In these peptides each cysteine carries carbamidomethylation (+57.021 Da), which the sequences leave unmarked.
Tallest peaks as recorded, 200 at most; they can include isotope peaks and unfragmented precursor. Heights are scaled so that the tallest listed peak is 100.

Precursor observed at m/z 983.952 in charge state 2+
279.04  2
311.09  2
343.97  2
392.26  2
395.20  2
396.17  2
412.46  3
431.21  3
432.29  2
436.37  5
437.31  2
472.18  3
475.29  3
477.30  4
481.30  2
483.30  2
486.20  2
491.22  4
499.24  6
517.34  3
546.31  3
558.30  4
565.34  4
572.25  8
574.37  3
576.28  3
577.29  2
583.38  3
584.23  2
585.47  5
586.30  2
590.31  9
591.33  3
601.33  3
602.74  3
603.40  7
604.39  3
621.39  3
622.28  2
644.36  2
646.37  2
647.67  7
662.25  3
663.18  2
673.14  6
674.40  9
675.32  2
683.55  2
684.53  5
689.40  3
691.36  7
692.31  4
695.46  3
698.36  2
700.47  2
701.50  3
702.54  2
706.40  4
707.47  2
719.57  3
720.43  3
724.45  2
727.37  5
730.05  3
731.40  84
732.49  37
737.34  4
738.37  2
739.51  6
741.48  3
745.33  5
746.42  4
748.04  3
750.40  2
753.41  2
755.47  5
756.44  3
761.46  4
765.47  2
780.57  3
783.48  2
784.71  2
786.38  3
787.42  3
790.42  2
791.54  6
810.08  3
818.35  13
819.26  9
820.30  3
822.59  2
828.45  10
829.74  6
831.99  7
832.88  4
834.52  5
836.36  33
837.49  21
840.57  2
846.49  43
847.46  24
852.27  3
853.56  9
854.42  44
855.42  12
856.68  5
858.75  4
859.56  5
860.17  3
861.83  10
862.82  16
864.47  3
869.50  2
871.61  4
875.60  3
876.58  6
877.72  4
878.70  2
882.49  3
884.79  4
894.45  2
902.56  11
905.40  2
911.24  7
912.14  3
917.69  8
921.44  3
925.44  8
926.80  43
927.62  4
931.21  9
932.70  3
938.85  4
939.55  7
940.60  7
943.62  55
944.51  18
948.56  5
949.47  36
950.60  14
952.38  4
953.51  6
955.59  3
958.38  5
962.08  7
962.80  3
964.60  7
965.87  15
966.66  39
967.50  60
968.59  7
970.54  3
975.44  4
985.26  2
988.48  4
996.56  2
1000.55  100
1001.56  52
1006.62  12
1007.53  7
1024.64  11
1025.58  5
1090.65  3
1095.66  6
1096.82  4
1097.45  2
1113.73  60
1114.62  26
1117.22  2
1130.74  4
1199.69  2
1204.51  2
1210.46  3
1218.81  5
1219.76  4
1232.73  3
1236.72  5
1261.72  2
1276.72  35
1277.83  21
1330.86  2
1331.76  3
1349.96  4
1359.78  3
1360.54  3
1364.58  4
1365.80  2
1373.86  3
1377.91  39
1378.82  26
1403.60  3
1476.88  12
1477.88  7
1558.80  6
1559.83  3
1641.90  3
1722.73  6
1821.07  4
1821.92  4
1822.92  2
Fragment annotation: y4 (546.31); y5 +G (603.40); y6 +A (674.40); y7 +G (731.40); y8 +N[Deamidated] (846.49); y9 +P (943.62); y10 +G (1000.55); y11 +I (1113.73); y12 +Y (1276.72); y13 +T (1377.91); y14 +V (1476.88); y16^2 +SC (862.82); y18^2 +GA (926.80); b5 (491.22); b6 +V (590.31); b7 +T (691.36); b8 +Y (854.42); b9 +I (967.50); b10 +G (1024.64); b14 (1364.58); b16 +GH (1558.80); y3-NH3 (392.26); y8-H2O (828.45); y13-H2O (1359.78); y16-H2O^2 (853.56); y18-H2O^2 (917.69); b6-H2O (572.25); b8-H2O (836.36); b9-H2O (949.47); b10-H2O (1006.62); b6 13C (591.33); y5 13C (604.39); y6 13C (675.32); b7 13C (692.31); y7 13C (732.49); b8-H2O 13C (837.49); y8 13C (847.46); b8 13C (855.42); y9 13C (944.51); b9-H2O 13C (950.60); b9 13C (968.59); y10 13C (1001.56); b10-H2O 13C (1007.53); b10 13C (1025.58); y11 13C (1114.62); y12 13C (1277.83); y13 13C (1378.82); y14 13C (1477.88); b16 13C (1559.83)
Matches:
- DGASCVTYIGPN[Deamidated]GAGHYVK (prob. 0.99)
Modifications: deamidation on N12; Elemental formula: C85H127N23O29S; Share of listed intensity explained: 64%; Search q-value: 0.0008; Protein match: 6-phosphogluconate dehydrogenase, decarboxylating (gnd, Q931R3); Neutral mass: 1965.889 Da; Residues the ladder does not order: G2-A3, S4-C5, Y17-K19

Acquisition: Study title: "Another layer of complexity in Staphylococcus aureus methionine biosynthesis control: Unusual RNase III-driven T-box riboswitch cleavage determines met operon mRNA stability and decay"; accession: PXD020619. In terms of species, the sample is from Staphylococcus aureus subsp. aureus str. Newman. Proteins were digested with trypsin. Method used for fragmentation: CID. Low-resolution MS/MS; allow 0.5 m/z on fragment masses.